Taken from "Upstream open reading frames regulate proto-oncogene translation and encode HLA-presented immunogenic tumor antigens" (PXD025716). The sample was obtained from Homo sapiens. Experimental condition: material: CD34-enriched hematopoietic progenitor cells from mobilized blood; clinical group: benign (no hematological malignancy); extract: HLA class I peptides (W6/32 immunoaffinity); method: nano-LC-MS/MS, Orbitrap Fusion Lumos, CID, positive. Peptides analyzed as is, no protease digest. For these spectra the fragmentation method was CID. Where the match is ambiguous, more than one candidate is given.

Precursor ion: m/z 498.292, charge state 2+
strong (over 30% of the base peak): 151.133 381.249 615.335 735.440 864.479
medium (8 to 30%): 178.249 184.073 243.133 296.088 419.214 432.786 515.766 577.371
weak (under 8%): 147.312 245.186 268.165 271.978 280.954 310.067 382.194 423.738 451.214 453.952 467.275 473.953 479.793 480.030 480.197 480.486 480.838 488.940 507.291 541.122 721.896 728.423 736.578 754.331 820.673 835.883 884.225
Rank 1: APVLPVGTEL (high, 99%)
Modified residues: none | Matched intensity: 57% | Cleavages seen: 5 of 9 | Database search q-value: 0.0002 | Neutral mass: 994.569 Da
What each peak is: 243.133 (y2-H2O) | 268.165 (b3) | 381.249 (b4) | 419.214 (y4) | 577.371 (b6) | 615.335 (y6) | 728.423 (y7) | 735.440 (b8) | 864.479 (b9)